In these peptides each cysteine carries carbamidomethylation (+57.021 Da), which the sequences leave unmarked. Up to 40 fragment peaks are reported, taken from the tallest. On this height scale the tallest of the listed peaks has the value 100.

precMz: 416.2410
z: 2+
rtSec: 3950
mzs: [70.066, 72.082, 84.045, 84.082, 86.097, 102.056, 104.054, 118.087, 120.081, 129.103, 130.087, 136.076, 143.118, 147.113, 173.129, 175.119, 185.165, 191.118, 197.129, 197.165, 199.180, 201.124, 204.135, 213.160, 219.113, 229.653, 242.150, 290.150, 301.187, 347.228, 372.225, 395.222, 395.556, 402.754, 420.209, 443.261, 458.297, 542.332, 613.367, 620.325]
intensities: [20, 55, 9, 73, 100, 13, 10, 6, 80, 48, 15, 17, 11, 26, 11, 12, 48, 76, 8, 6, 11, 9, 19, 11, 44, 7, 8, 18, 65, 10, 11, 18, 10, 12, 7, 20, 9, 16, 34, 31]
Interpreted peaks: y1 +K 147.113; y2 +G 204.135; y3 +P 301.187; y4 +A 372.225; y5 +A 443.261; y6 +V 542.332; y7 +A 613.367; b2 +AF 219.113; b3 +A 290.150; y1-H2O 129.103; y1-NH3 130.087; a2 191.118; int(AVA) 242.150; imm. P 70.066; imm. V 72.082; imm. K-NH3 84.082; imm. F 120.081
Candidate: AFAVAAPGK [very strong]
Modifications: none; Matched intensity: 62%; Bonds covered: 7 of 8; Source protein: Ribosome biogenesis protein BMS1 (BMS1, Q08965); Protein positions: 30-38; Protein's organism: Saccharomyces cerevisiae

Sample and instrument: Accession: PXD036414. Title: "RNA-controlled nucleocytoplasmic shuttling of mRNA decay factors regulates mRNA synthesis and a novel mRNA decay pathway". The sample was sourced from Saccharomyces cerevisiae. Sample details: treatment: anti-FLAG pull-down (bait Xrn1-FLAG); extract: SDS-PAGE in-gel tryptic digest. Proteins were digested with trypsin. MS/MS on Q Exactive, fragmentation by HCD.